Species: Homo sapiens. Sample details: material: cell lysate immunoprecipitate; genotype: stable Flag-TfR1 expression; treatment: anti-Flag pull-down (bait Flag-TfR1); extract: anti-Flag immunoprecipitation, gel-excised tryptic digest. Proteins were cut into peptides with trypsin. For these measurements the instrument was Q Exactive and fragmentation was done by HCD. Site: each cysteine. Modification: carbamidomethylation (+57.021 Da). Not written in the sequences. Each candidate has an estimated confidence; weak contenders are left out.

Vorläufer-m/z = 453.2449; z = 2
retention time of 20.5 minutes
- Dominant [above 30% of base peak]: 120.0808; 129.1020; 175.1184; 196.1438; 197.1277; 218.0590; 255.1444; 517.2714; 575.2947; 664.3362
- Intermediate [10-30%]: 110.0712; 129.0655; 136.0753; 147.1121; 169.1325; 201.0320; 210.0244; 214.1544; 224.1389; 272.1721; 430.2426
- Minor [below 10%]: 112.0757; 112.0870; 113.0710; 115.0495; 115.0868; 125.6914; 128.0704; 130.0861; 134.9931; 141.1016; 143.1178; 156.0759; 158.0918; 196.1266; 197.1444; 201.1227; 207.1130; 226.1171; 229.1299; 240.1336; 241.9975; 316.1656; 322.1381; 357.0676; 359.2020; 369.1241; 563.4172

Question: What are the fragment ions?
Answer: imm. R-17 at 112.09, imm. F at 120.08, y1-17 at 158.09, y1 at 175.12, y4-17^2+ at 207.11, a2 at 214.15, b2-18 at 224.14, y2-17 at 255.14, y2 at 272.17, y3 at 359.20, y4 at 430.24, y5 at 517.27, y6 at 664.34

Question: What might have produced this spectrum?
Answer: QIFSASPR (0.99)

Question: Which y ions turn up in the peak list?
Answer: y1, y2, y3, y4, y5 and y6.